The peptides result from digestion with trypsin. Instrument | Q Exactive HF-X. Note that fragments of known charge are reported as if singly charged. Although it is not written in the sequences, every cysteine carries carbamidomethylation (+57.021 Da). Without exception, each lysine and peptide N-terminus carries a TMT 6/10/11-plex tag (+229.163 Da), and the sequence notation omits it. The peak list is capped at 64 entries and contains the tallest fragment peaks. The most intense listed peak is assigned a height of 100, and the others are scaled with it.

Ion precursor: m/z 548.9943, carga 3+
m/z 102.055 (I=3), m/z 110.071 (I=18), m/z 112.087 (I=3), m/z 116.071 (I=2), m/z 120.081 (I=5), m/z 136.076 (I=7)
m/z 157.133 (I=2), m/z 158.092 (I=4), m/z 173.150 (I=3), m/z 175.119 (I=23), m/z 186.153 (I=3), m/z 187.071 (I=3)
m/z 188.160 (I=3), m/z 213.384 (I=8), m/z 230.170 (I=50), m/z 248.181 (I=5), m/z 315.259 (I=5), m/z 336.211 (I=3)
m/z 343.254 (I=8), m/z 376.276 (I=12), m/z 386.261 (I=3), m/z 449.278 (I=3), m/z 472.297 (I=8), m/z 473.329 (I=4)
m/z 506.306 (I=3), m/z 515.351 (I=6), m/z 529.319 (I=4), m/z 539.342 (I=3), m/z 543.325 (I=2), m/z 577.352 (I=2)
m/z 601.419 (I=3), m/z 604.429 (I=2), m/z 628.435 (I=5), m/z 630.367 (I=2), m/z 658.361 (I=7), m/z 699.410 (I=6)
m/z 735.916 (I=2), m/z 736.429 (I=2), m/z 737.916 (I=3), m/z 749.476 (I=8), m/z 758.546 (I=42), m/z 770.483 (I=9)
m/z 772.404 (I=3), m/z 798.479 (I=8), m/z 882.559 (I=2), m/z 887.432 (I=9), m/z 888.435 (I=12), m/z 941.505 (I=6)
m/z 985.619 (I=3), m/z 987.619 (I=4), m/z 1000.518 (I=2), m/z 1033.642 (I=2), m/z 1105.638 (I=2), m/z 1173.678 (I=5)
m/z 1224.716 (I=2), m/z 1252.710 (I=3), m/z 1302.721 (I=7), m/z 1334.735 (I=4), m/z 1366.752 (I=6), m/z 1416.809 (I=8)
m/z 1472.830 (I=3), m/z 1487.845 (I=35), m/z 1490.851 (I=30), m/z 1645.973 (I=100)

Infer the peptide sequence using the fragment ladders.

The precursor ion at m/z 548.9943 carries charge 3+, so its neutral mass is 1643.961 Da.

y-ion ladder, read starting at the C-terminus, from H2O plus a proton (19.018):
y1 175.119: +156.101 = R
y 758.546: +583.427 = an unread stretch
y 987.619: +229.073 = possibly D + N
y 1173.678: +186.059 = possibly A + D, or E + G
y 1302.721: +129.043 = E
Remaining mass between the last y ion and MH+: 342.25 = L/I with the terminal +229.16

b fragments, read from the N-terminus, starting with one proton (1.007):
b1 343.254: +342.247 = L/I with the terminal +229.16
b2 472.297: +129.043 = E
b3 529.319: +57.022 = G
b4 658.361: +129.042 = E
b5 772.404: +114.043 = N
b6 887.432: +115.028 = D
b7 1000.518: +113.086 = L/I
(MH+ - H2O) less the final b ion: 626.44 = an unread stretch

Joining the ladders at b 1000.518 and y 175.119: 470.34 = possibly K(+229.16) + L/I

Combined: LEGENDL<470.34>R. These steps give only the mass of each gap. Any L could be I.

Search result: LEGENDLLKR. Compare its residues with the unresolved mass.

470.34 Da is LK[+229.1629], whose residues add up to 470.342.
Peptide mass: 1643.961 Da (calculated).

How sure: 0.99
Annotation: y1+ at 175.119 | y4+ at 758.546 | y6+ at 987.619 | y8+ at 1173.678 | y9+ at 1302.721 | b1+ at 343.254 | b2+ at 472.297 | b3+ at 529.319 | b4+ at 658.361 | b5+ at 772.404 | b6+ at 887.432 | b7+ at 1000.518 | y1-NH3+ at 158.092 | y2-NH3+ at 515.351 | y3-NH3+ at 628.435 | a1+ at 315.259 | a4+ at 630.367 | p-NH3+++ at 543.325 | Imm-E at 102.055 | Imm-R-NH3 at 112.087 | intact tag at 230.170